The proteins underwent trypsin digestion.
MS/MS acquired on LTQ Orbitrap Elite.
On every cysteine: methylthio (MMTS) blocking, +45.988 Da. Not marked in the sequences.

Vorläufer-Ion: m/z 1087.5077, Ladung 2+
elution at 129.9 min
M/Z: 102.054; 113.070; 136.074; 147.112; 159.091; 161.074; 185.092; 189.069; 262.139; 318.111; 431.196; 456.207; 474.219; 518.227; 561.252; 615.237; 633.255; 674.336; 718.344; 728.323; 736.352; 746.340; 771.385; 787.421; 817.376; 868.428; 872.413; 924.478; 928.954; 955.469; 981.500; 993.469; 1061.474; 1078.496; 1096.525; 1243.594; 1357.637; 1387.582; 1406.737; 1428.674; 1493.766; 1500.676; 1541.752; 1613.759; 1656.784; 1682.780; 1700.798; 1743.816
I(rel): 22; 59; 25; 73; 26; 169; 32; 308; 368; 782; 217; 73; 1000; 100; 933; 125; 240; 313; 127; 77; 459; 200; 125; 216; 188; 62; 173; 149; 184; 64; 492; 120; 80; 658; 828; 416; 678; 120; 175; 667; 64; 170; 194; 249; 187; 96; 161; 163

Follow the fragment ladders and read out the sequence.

A precursor at m/z 1087.5077 with charge 2+ means a neutral mass of 2173.001 Da.

The y series goes from the C-terminus, and its starting value is water plus a proton (19.018):
y1 147.112: +128.094 = K
y2 262.139: +115.027 = D
y4 474.219: +212.080 = a gap (could be D + P, in either order)
y5 561.252: +87.033 = S
y6 674.336: +113.084 = L/I
y7 787.421: +113.085 = L/I
y8 924.478: +137.057 = H
y9 981.500: +57.022 = G
y10 1096.525: +115.025 = a mass that would fit D
y11 1243.594: +147.069 = F
y12 1357.637: +114.043 = N
y13 1428.674: +71.037 = A
y14 1541.752: +113.078 = L/I
y15 1656.784: +115.032 = D
y16 1743.816: +87.032 = S
Last y ion to MH+: 430.19 = an open gap

Stepping through the b ions from the N-terminus, beginning from a proton (1.007):
b2 189.069: +188.062 = a gap (could be G + M, or S + T, in either order)
b3 318.111: +129.042 = E
b4 431.196: +113.085 = L/I
b5 518.227: +87.031 = S
b6 633.255: +115.028 = D
b7 746.340: +113.085 = L/I
b8 817.376: +71.036 = A
b10 1078.496: +261.120 = a gap (could be F + N, in either order)
b? 1500.676: +422.180 = an open gap
b? 1613.759: +113.083 = L/I
b? 1700.798: +87.039 = S

Together the steps give {188.062}ELSDLANF{115.025}GHLLS{212.080}DK, with each open stretch written as its mass. L = Leu or Ile.

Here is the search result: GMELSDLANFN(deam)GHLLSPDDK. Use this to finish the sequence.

GM weighs 188.062, for the gap of 188.062.
N(deam) weighs 115.027, for the gap of 115.025.
PD weighs 212.080, for the gap of 212.080.
Whole peptide: calculated 2173.000 Da, measured 2173.001.

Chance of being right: 99%
Annotation:
m/z 102.054: immonium E
m/z 147.112: y1
m/z 161.074: a2
m/z 185.092: int. SP
m/z 189.069: b2
m/z 262.139: y2
m/z 318.111: b3
m/z 431.196: b4
m/z 456.207: y4-H2O
m/z 474.219: y4
m/z 518.227: b5
m/z 561.252: y5
m/z 633.255: b6
m/z 674.336: y6
m/z 718.344: a7
m/z 728.323: b7-H2O
m/z 746.340: b7
m/z 771.385: y14++
m/z 787.421: y7
m/z 817.376: b8
m/z 872.413: y16++
m/z 924.478: y8
m/z 928.954: y17++
m/z 981.500: y9
m/z 993.469: y18++
m/z 1078.496: b10
m/z 1096.525: y10
m/z 1243.594: y11
m/z 1357.637: y12
m/z 1387.582: b13
m/z 1428.674: y13
m/z 1500.676: b14
m/z 1541.752: y14
m/z 1613.759: b15
m/z 1656.784: y15
m/z 1682.780: b16-H2O
m/z 1700.798: b16
m/z 1743.816: y16